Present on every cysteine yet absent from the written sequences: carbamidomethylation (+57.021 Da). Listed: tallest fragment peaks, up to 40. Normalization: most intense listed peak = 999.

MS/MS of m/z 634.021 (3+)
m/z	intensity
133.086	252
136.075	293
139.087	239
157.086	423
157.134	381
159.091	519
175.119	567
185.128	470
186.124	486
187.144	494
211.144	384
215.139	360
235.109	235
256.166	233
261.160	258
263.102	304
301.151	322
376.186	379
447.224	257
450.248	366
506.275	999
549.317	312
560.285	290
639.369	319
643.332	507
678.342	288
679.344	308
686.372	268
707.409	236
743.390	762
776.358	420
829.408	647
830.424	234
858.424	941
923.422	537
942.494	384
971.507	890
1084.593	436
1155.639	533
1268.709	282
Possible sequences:
1. GKDFLALALLDGHVQFR	confident, 99%
Elemental formula: C88H138N24O23
Monoisotopic mass: 1899.0367 Da
Bonds covered: 12 of 16
Protein's organism: Mus musculus
Measured neutral mass: 1899.041 Da
Order not shown by the fragments: G1-K2, F4-A6, Q15-F16
Explained peaks: 175.12 y1; 186.12 b2; 256.17 int. ALA; 301.15 b3; 376.19 int. DFL; 447.22 int. DFLA; 450.25 y3; 549.32 y4; 686.37 y5; 743.39 y6; 858.42 y7; 971.51 y8; 1084.59 y9; 1155.64 y10; 1268.71 y11

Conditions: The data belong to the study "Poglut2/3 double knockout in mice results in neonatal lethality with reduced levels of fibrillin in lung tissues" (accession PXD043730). The sample was prepared from Mus musculus. The digestion used trypsin. MS2 spectra: HCD, acquired on Q Exactive.